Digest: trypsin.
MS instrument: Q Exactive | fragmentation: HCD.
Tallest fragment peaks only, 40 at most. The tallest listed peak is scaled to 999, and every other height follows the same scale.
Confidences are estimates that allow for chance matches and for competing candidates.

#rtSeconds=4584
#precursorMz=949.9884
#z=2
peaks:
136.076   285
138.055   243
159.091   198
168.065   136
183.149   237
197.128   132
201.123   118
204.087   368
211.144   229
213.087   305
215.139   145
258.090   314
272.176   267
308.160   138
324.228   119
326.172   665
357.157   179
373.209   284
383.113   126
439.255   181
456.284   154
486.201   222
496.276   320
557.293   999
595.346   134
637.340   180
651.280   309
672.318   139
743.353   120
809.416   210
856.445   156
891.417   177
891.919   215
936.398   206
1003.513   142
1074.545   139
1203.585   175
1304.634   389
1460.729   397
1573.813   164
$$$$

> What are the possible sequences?
* DPILGVTEAFLADPSPEK 99%

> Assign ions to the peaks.
183.15 [int(PI-CO)], 201.12 [int(VT)], 211.14 [int(PI)], 213.09 [b(2)], 308.16 [b(3)-H2O], 324.23 [int(PIL)], 326.17 [b(3)], 373.21 [y(3)], 439.26 [b(4)], 496.28 [b(5)], 557.29 [y(5)], 595.35 [b(6)], 672.32 [y(6)], 743.35 [y(7)], 856.45 [y(8)], 1003.51 [y(9)], 1074.55 [y(10)], 1203.59 [y(11)], 1304.63 [y(12)], 1460.73 [y(14)], 1573.81 [y(15)]